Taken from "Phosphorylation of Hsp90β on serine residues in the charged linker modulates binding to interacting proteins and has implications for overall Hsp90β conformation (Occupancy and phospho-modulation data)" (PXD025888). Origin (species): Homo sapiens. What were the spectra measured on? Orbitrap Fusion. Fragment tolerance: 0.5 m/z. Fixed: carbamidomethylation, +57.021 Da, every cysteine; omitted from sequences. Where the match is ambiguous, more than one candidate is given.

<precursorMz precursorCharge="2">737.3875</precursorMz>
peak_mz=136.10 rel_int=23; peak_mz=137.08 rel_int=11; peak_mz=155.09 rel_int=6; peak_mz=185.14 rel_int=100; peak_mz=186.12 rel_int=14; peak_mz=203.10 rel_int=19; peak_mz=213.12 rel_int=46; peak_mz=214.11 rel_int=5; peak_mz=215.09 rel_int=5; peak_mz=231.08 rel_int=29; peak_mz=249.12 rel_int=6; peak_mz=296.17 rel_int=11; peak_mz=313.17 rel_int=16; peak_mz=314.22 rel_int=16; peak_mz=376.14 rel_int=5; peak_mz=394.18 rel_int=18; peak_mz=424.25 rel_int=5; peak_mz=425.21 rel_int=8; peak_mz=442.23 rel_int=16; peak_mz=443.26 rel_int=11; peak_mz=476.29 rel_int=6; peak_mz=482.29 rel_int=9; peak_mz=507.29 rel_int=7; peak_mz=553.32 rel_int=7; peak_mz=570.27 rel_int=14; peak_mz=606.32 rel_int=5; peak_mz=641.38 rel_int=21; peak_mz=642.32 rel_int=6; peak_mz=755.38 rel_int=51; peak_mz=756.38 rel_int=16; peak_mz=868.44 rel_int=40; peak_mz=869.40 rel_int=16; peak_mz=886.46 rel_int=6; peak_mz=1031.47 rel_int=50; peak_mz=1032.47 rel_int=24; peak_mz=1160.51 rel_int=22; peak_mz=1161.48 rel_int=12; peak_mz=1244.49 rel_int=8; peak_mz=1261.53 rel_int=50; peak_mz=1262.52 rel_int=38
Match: VITEYLNAQESAK(+8.01)
How sure: confident
Mods: a heavy SILAC label on K13 | Molecular formula: C58[13C]6H104N14[15N]2O23 | Calculated monoisotopic mass: 1472.7602 Da | Error: +0.2 ppm | Bond coverage: 10 of 12 | Species: Homo sapiens | Precursor neutral mass: 1472.760 Da | Stretches of unproven order: V1-I2, S11-A12
Assigned peaks: 185.14 = a2; 755.38 = y7; 1031.47 = y9; 1261.53 = y11; 213.12 = b2; 868.44 = y8; 1262.52 = y11 13C; 136.10 = imm(Y); 1160.51 = y10; 641.38 = y6; 313.17 = y3; 442.23 = y4; 314.22 = b3; 756.38 = y7 13C; 869.40 = y8 13C; 570.27 = y5; 443.26 = b4; 296.17 = b3-H2O or y3-NH3; 425.21 = b4-H2O or y4-NH3; 1244.49 = y11-NH3; 553.32 = y5-NH3; 507.29 = y9-H2O^2; 155.09 = y1; 642.32 = y6 13C; 886.46 = b8-H2O; 424.25 = y4-H2O; 606.32 = b5